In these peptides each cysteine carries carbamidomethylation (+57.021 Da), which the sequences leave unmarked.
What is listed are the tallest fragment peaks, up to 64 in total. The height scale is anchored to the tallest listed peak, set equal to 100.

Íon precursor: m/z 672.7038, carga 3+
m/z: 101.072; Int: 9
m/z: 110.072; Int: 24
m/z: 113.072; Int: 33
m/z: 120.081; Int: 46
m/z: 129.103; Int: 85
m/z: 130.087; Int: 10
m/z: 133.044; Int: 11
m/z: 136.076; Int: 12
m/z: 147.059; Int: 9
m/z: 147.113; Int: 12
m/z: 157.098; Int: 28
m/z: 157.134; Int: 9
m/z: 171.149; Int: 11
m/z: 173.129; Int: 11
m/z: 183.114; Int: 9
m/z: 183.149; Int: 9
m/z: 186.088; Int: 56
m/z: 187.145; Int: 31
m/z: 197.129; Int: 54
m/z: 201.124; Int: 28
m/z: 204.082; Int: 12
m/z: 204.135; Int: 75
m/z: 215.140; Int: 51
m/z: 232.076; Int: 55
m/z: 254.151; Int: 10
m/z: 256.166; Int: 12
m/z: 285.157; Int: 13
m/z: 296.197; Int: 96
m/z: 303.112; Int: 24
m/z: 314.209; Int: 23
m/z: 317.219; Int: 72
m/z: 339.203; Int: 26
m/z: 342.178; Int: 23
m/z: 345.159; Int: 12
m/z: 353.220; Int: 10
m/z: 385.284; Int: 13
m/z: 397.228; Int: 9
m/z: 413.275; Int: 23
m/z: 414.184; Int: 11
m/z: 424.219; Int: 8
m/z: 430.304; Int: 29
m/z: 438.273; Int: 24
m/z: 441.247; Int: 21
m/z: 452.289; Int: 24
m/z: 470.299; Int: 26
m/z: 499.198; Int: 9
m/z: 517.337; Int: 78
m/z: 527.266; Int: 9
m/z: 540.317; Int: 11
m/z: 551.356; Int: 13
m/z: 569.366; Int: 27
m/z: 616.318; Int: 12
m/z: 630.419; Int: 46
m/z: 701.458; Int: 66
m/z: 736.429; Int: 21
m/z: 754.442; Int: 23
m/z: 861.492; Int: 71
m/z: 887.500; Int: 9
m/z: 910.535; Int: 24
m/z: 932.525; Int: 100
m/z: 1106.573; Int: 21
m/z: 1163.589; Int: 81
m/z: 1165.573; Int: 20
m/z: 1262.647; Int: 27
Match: [+43.0058]-ITVVGVGQVGMACAISILGK
P(correct): 75%
Also possible: [+43.0058]-IVTVGVGQVGMACAISILGK [20%]
The peaks leave doubt about the order of one residue pair.
Precursor neutral mass: 2015.090 Da
Peak assignments under the best match:
imm. Q	101.07
a1	129.10
y1-NH3	130.09
imm. C(cam)	133.04
y1	147.11
b1	157.10
y2	204.14
internal VVG	256.17
internal VGQ	285.16
internal ISI-H2O	296.20
internal ACA	303.11
internal ISI	314.21
y3	317.22
b3-H2O	339.20
internal GVGQ	342.18
internal CAI	345.16
y4-NH3	413.28
y4	430.30
b4-H2O	438.27
y5	517.34
y6	630.42
y7	701.46
y8	861.49
y9	932.53

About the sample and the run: The sample under study is from Homo sapiens. Conditions of this sample: material: peripheral blood mononuclear cells; treatment: inflammatory stimulation plus dexamethasone; extract: cytoplasmic proteins. The protein sample was treated with trypsin for digestion. The fragmentation method was HCD.